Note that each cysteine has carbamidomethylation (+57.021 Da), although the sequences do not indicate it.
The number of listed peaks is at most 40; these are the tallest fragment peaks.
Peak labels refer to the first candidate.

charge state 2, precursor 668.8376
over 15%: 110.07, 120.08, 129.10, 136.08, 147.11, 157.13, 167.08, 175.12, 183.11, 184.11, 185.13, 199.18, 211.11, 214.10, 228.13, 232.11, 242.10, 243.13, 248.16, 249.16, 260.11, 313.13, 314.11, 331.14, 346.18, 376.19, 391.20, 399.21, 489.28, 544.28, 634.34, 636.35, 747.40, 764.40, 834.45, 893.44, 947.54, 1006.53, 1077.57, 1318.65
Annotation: y1 +R = 175.12, y3 +SN = 376.19, y4 +L = 489.28, y5 +F = 636.35, y6 +Q = 764.40, y7 +E = 893.44, y8 +L = 1006.53, y9 +A = 1077.57, b2 +QM = 260.11, b3 +A = 331.14, b2-H2O = 242.10, b3-H2O = 313.13, b3-NH3 = 314.11, a2 = 232.11, internal-AL-CO = 157.13, internal-AL = 185.13, internal-LE = 243.13, Imm-F = 120.08
Proposed sequence: QMALEQFLSNR (confidence 0.99)
Modifications: none
Calculated mass: 1335.6605 Da
Precursor mass error: +0.1 ppm
Matched intensity: 46%
Backbone bonds with an ion: 8 of 10
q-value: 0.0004

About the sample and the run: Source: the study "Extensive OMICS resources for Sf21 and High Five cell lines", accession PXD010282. Species in the dataset: Spodoptera frugiperda and Trichoplusia ni. Recorded for this sample: strain: Sf21; material: cells; extract: tryptic peptides, high pH reversed-phase prefractionated; method: MaxQuant Andromeda peak list, HCD FTMS. The digesting enzyme was trypsin. The software merged each recognised isotope cluster into one peak at charge 1.